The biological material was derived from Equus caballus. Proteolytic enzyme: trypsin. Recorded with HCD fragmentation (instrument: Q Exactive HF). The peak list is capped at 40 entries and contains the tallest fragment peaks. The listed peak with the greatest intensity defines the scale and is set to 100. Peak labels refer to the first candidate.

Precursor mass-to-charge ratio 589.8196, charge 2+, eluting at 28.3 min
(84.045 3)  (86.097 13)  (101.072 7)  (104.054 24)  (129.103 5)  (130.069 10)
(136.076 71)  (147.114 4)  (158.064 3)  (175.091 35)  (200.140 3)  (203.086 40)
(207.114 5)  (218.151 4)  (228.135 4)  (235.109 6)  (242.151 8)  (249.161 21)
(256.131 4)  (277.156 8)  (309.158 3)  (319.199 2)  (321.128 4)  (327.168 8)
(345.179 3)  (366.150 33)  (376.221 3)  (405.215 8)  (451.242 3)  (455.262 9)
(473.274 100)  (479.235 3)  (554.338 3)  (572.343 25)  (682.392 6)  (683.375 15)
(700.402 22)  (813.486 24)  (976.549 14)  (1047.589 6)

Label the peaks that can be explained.
473.274: y5, 136.076: Imm-Y, 203.086: b2, 175.091: a2, 366.150: b3, 572.343: y6, 104.054: Imm-M, 813.486: y8, 700.402: y7, 249.161: internal YL-CO, 683.375: y7-NH3, 976.549: y9, 86.097: Imm-L/I, 455.262: y5-H2O, 405.215: internal YLQ, 327.168: internal PGTA, 242.151: internal LQ, 277.156: internal YL, 101.072: Imm-Q, 1047.589: y10, 235.109: internal AY, 682.392: y7-H2O, 207.114: internal AY-CO, 129.103: y1-H2O, 256.131: internal PGT, 218.151: y2, 147.114: y1, 228.135: y5-H2O 2+, 451.242: a4, 554.338: y6-H2O, 376.221: y4, 200.140: y2-H2O, 84.045: Imm-Q-NH3, 479.235: b4, 319.199: y3

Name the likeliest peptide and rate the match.
MAYLQVPGTAK
Est. probability: 0.99

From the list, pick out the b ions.
b2, b3 and b4.

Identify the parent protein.
Calcium-activated chloride channel regulator 1 (CLCA1, Q2TU62), residues 550 to 560 (shared; other genes: 1).